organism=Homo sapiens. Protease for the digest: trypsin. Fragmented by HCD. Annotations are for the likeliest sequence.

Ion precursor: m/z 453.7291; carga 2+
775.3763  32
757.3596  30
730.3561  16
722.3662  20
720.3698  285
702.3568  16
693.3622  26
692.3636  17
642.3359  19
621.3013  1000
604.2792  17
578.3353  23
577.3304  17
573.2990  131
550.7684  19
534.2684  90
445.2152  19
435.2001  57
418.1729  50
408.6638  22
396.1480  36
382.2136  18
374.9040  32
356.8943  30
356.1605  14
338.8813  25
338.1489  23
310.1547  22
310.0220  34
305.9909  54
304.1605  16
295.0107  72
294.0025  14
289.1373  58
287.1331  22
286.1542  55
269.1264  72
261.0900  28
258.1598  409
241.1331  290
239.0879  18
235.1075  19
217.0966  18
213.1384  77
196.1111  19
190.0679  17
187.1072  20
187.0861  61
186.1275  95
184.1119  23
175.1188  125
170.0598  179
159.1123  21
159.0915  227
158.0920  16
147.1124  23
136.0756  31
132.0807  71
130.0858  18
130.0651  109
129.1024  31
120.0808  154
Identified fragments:
621.30,y5
258.16,a2
720.37,y6
159.09,imm. W
175.12,y1
534.27,y4
435.20,y3
286.15,b2
418.17,y3-NH3
261.09,ME internal
287.13,y2-NH3
159.11,VS-CO internal
187.11,VS internal
445.22,prec-NH3²⁺
604.28,y5-NH3
304.16,y2
158.09,y1-NH3
702.36,y6-H2O
Suggested sequence: WVSVMER
Certainty: 99%
Lower-ranked matches: none found
Modifications: none
Molecular formula: C40H63N11O11S
Intensity explained: 54%
Cleavages seen: 6 of 6
Source protein: DET1 homolog (DET1, Q7L5Y6)
Protein positions: 472-478
Protein's organism: Homo sapiens
Measured neutral mass: 905.444 Da
Order taken from the database: none